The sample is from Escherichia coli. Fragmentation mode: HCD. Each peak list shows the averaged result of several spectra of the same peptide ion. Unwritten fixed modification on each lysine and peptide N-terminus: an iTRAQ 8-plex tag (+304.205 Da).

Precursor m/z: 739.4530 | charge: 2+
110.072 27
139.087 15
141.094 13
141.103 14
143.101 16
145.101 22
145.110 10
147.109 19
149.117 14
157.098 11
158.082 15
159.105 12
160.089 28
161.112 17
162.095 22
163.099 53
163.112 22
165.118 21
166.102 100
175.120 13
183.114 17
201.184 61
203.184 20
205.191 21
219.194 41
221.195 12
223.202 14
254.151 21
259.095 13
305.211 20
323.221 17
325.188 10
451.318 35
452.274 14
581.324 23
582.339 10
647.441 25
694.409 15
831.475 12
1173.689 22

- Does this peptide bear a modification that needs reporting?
  Modifications to report: none.

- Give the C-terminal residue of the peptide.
  K, that is, lysine.

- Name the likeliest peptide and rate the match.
  1. FEIHPVK - very high

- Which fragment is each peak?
  y_1 at 451.318 | y_3 at 647.441 | b_2 at 581.324 | b_3 at 694.409 | b_4 at 831.475 | immonium H at 110.072 | cleaved tag at 305.211